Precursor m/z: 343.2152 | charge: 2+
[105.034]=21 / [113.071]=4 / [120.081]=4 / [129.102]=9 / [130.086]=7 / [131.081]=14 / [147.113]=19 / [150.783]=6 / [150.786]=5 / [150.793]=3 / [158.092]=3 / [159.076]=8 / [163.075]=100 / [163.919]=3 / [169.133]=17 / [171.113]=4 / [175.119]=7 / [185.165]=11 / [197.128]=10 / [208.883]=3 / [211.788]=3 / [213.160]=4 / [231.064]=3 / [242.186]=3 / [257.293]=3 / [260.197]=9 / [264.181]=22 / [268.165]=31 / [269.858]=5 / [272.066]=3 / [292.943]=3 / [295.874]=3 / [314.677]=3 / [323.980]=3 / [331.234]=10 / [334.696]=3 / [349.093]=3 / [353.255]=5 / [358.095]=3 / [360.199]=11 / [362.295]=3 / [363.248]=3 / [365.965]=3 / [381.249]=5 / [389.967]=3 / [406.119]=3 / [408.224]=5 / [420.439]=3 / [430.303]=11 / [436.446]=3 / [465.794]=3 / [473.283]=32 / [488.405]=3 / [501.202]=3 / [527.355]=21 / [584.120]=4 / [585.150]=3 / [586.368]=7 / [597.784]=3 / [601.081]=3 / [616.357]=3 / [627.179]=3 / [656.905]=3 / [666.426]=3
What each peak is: 147.113 [y1]; 260.197 [y2]; 331.234 [y3]; 430.303 [y4]; 527.355 [y5]; 264.181 [y5^2]; 159.076 [b2]; 129.102 [y1-18]; 130.086 [y1-17]; 242.186 [y2-18]; 408.224 [b5-18]; 131.081 [a2]; 268.165 [int. PVA]; 381.249 [int. PVAI]
Peptide call: GTPVAIK
Probability: 0.98
Modified residues: none
Molecular formula: C31H56N8O9
Calculated mass: 684.4170 Da
Precursor mass error: -1.7 ppm
Cleavages seen: 5 of 6
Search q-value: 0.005
Residues whose order the peaks leave open: G1-T2

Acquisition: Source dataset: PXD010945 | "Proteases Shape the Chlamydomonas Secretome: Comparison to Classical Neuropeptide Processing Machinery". Derived from Chlamydomonas reinhardtii. The sample: material: soluble secretome of mating gametes; extract: SDS-PAGE gel slice, tryptic digest. Proteins were digested with trypsin. Note that the instrument was Orbitrap Fusion.